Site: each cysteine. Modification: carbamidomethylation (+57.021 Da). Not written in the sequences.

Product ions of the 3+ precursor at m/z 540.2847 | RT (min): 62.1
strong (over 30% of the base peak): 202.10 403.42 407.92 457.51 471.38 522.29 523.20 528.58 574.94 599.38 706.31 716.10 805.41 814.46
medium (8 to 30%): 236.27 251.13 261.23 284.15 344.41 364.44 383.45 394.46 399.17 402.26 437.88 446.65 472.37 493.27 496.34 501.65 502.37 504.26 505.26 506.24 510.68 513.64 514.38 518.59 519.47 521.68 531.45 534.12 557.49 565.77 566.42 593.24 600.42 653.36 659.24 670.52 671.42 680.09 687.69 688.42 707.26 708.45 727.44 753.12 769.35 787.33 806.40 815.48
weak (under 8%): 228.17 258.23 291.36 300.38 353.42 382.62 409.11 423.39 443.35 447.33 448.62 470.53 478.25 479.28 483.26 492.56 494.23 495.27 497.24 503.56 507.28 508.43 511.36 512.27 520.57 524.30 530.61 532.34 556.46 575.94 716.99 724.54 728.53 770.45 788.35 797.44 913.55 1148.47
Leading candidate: STGPYSLVSQQPLGGK (99%)
Elemental formula: C71H115N19O24
Precursor error: -2.4 ppm
Share of listed intensity explained: 48%
Backbone bonds with an ion: 10 of 15
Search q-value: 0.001
From protein: DNA-directed RNA polymerase subunit beta (rpoB, Q59191)
Organism: Borreliella burgdorferi
Annotated peaks:
407.92 → y(8)²⁺
471.38 → y(5)
574.94 → b(11)²⁺
716.10 → y(14)²⁺
403.42 → b(8)²⁺
814.46 → y(8)
599.38 → y(6)
805.41 → b(8)
457.51 → y(9)²⁺
706.31 → b(7)
557.49 → y(11)²⁺
506.24 → b(5)
472.37 → y(5) isotope
593.24 → b(6)
437.88 → b(9)-H2O²⁺
815.48 → y(8) isotope
565.77 → b(11)-H2O²⁺
446.65 → b(9)²⁺
727.44 → y(7)
510.68 → b(10)²⁺
680.09 → b(13)²⁺
806.40 → b(8) isotope
261.23 → y(3)
394.46 → b(8)-H2O²⁺
364.44 → y(7)²⁺
688.42 → b(7)-H2O
236.27 → y(5)²⁺
600.42 → y(6) isotope
687.69 → y(13)²⁺
478.25 → a(5)
728.53 → y(7) isotope
1148.47 → b(11)
228.17 → b(3)-H2O
300.38 → y(6)²⁺
797.44 → y(8)-NH3
507.28 → b(5) isotope
913.55 → y(9)

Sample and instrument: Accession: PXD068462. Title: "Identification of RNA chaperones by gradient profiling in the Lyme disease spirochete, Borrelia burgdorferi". Organism of origin: Borreliella burgdorferi. Sample details: run type: fraction series; strain: B31-5A4; material: cell lysate; medium: BSK-II medium; extract: glycerol gradient 10-40% fraction; fraction: fraction 5. Proteolysis was carried out with trypsin. Instrument = LTQ Orbitrap Velos; fragmentation = CID. The fragment scans are low resolution (about ±0.5 m/z).